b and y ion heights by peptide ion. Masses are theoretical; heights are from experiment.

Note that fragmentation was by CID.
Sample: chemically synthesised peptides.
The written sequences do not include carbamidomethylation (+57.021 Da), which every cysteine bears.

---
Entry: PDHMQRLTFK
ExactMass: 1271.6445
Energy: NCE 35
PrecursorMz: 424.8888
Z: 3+
mz_array: [147.113,198.118,213.087,241.097,294.181,305.126,350.146,383.177,439.719,462.260,481.186,490.243,508.313,530.790,563.777,588.303,609.245,664.414,765.346,792.473,878.430,923.513,979.478]
intensity_array: [68,5,106,13,52,8,279,70,21,247,107,257,55,999,295,781,7,31,4,24,2,21,2]
ann: ["y1","y3 2+","b2","b4 2+","y2","b5 2+","b3","b6 2+","b7 2+","y7 2+","b4","b8 2+","y4","y8 2+","b9 2+","y9 2+","b5","y5","b6","y6","b7","y7","b8"]

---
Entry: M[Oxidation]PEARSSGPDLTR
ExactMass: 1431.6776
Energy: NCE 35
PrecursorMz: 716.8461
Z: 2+
mz_array: [245.095,276.167,373.196,374.138,388.174,389.251,445.175,494.762,522.724,530.281,579.266,601.276,601.330,643.328,658.352,688.308,745.384,775.340,832.362,832.416,929.415,988.517,1044.442,1059.554,1157.526,1188.597,1258.573,1285.650]
intensity_array: [34,28,64,39,13,999,9,30,26,719,49,126,126,227,155,167,53,29,178,178,15,17,648,53,78,13,126,10]
ann: ["b2","y2","y7 2+","b3","b7 2+","y3","b4","y9 2+","b10 2+","y10 2+","b11 2+","b5","y5","y12 2+","y6","b6","y7","b7","b8","y8","b9","y9","b10","y10","b11","y11","b12","y12"]

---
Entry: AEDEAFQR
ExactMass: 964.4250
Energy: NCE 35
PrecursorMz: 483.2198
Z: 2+
mz_array: [175.119,201.087,303.178,316.114,383.180,445.157,447.701,450.246,516.194,521.283,650.326,663.262,765.353,791.321,894.395]
intensity_array: [93,354,161,199,76,156,65,413,145,340,207,73,999,72,5]
ann: ["y1","b2","y2","b3","y6 2+","b4","y7 2+","y3","b5","y4","y5","b6","y6","b7","y7"]

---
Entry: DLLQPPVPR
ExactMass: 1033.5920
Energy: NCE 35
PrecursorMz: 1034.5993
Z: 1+
mz_array: [342.202,371.240,468.293,470.261,565.346,567.314,664.366,693.404,763.435,806.488,860.488,919.572]
intensity_array: [4,1,8,2,152,7,3,19,32,28,4,999]
ann: ["b3","y3","y4","b4","y5","b5","b6","y6","b7","y7","b8","y8"]

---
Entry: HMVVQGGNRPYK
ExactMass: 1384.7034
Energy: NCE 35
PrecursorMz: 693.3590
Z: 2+
mz_array: [269.107,310.176,326.665,355.176,368.175,407.229,412.198,467.243,490.248,509.775,538.775,563.330,595.302,620.306,624.830,652.324,677.373,709.345,734.394,791.416,823.388,919.474,979.489,1018.543,1117.611,1239.605,1248.652]
intensity_array: [826,11,12,27,250,199,15,307,59,8,74,69,316,391,614,152,148,45,151,777,71,571,347,778,999,56,117]
ann: ["b2","y2","b6 2+","b7 2+","b3","y3","b8 2+","b4","b9 2+","y9 2+","b10 2+","y4","b5","b11 2+","y11 2+","b6","y5","b7","y6","y7","b8","y8","b9","y9","y10","b11","y11"]

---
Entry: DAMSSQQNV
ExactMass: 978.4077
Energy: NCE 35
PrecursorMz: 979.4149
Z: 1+
mz_array: [318.112,360.188,405.144,488.246,492.176,575.278,620.234,662.310,748.293,793.351,862.336,864.388]
intensity_array: [11,139,55,209,110,210,338,396,989,452,999,54]
ann: ["b3","y3","b4","y4","b5","y5","b6","y6","b7","y7","b8","y8"]

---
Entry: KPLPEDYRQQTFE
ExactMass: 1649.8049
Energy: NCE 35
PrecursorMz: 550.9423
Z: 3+
mz_array: [170.123,226.155,283.171,295.129,339.239,396.177,422.216,436.292,486.233,500.267,524.235,543.746,564.296,608.267,628.325,652.294,656.794,678.849,680.361,713.336,752.383,761.862,808.395,843.425,971.458,999.526,1086.485,1127.584]
intensity_array: [1,6,1,128,7,45,9,5,53,62,23,1,26,1,162,17,28,748,152,16,999,9,6,3,2,1,1,1]
ann: ["b3 2+","b2","b5 2+","y2","b3","y3","b7 2+","b4","y7 2+","b8 2+","y4","y8 2+","b9 2+","y9 2+","b10 2+","y5","y10 2+","b11 2+","b6","y11 2+","b12 2+","y12 2+","y6","b7","y7","b8","y8","b9"]

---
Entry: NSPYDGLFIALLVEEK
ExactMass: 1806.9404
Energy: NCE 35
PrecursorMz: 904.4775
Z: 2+
mz_array: [276.155,299.135,405.198,462.198,504.266,531.316,577.225,616.368,617.350,634.247,673.882,730.435,747.331,755.414,801.472,803.940,847.456,914.556,1007.483,1061.624,1078.520,1174.708,1191.604,1231.730,1304.688,1346.757,1403.757,1509.820,1532.800,1606.873,1661.842]
intensity_array: [12,2,18,8,34,10,17,16,75,26,7,53,30,30,83,999,107,49,22,93,23,45,21,53,15,108,37,17,10,17,20]
ann: ["y2","b3","y3","b4","y4","y9 2+","b5","y11 2+","y5","b6","y12 2+","y6","b7","y13 2+","y7","y14 2+","y15 2+","y8","b9","y9","b10","y10","b11","y11","b12","y12","b13","y13","b14","y14","b15"]

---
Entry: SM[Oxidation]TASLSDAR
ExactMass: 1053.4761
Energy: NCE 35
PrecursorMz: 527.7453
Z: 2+
mz_array: [175.119,235.075,246.156,281.153,336.122,360.188,361.183,407.159,448.215,484.229,494.192,561.299,607.276,648.331,694.308,719.368,809.335,820.416,880.372]
intensity_array: [139,387,358,8,175,31,169,194,686,126,165,276,172,622,94,354,208,999,144]
ann: ["y1","b2","y2","y5 2+","b3","y7 2+","y3","b4","y4","y9 2+","b5","y5","b6","y6","b7","y7","b8","y8","b9"]